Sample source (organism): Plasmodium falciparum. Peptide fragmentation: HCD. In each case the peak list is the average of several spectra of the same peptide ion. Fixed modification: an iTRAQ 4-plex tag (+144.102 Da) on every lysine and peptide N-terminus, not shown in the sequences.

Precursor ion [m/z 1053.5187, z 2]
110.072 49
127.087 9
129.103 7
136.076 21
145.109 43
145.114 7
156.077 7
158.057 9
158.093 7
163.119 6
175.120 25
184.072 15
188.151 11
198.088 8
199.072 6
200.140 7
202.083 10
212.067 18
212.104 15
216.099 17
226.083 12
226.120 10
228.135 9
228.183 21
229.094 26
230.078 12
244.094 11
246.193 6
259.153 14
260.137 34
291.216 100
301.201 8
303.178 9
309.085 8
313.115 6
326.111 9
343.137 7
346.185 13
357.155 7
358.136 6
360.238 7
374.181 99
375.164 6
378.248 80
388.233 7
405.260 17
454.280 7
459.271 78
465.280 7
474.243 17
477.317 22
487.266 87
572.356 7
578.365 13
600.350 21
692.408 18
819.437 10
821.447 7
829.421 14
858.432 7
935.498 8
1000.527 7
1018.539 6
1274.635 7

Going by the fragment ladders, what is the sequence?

With a charge of 2+, the precursor at m/z 1053.5187 amounts to 2105.023 Da as a neutral molecule.

y ions read from the C-terminal end; the starting point is water plus a proton (19.018):
y1 291.216: +272.198 = K(+144.10)
y2 378.248: +87.032 = S
y3 477.317: +99.069 = V
y4 578.365: +101.048 = T
y5 692.408: +114.043 = N
y6 821.447: +129.039 = E
y7 935.498: +114.051 = N
Mass difference, last y ion to MH+: 1170.53 = an unassigned stretch

b-ion ladder, read starting at the N-terminus, from a single proton (1.007):
b1 260.137: +259.130 = D with the terminal +144.10
b2 374.181: +114.044 = N
b3 487.266: +113.085 = L/I
b4 600.350: +113.084 = L/I
b6 829.421: +229.071 = a gap, perhaps D + N

The complement of y 935.498 lies 342.12 from b 829.421: an unassigned stretch

Result: DNLL[gap 229.071][gap 342.12]NENTVSK, incomplete where a mass is shown. L stands for leucine or isoleucine, which have the same mass.

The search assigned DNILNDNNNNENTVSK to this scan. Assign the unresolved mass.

Gap 229.071 -> ND (229.070)
Gap 342.12 -> NNN (342.129)
Whole peptide: calculated 2105.023 Da, measured 2105.023.

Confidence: 99%
Assignments:
- y1, 291.216
- y2, 378.248
- y3, 477.317
- y4, 578.365
- y5, 692.408
- y6, 821.447
- y7, 935.498
- b1, 260.137
- b2, 374.181
- b3, 487.266
- b4, 600.350
- b6, 829.421
- y2-H2O, 360.238
- b2-NH3, 357.155
- a2, 346.185
- a3, 459.271
- a4, 572.356
- int. NT-H2O, 198.088
- int. NI-CO, 200.140
- int. ND-CO, 202.083
- int. NT, 216.099
- int. NE-H2O, 226.083
- int. NI, 228.135
- int. NN, 229.094
- int. ND, 230.078
- int. NE, 244.094
- int. NNN, 343.137
- int. NNE, 358.136
- whole tag, 145.109